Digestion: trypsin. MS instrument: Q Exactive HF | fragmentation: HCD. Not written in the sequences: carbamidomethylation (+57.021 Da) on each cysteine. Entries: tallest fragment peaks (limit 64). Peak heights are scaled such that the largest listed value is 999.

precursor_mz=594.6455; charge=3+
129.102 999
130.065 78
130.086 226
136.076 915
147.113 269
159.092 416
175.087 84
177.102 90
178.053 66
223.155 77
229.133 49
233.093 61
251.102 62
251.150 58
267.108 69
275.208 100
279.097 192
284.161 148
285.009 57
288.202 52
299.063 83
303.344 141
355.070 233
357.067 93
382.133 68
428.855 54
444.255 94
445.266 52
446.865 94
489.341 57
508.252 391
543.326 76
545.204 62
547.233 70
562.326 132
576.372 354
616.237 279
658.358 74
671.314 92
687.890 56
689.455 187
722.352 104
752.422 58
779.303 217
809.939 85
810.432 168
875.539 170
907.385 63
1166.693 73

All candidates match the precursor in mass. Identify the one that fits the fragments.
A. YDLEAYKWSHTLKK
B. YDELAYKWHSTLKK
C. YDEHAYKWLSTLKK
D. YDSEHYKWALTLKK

C fits best.

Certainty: secure
Fragment assignments: 147.113 (y1 +K), 275.208 (y2 +K), 489.341 (y4 +TL), 576.372 (y5 +S), 689.455 (y6 +L), 875.539 (y7 +W), 1166.693 (y9 +YK), 687.890 (y11++ +HA), 752.422 (y12++ +E), 809.939 (y13++ +D), 279.097 (b2 +YD), 545.204 (b4 +EH), 616.237 (b5 +A), 779.303 (b6 +Y), 907.385 (b7 +K), 547.233 (b8++ +W), 129.102 (y1-H2O), 130.086 (y1-NH3), 251.102 (a2), 267.108 (int(EH)), 136.076 (imm(Y)), 159.092 (imm(W))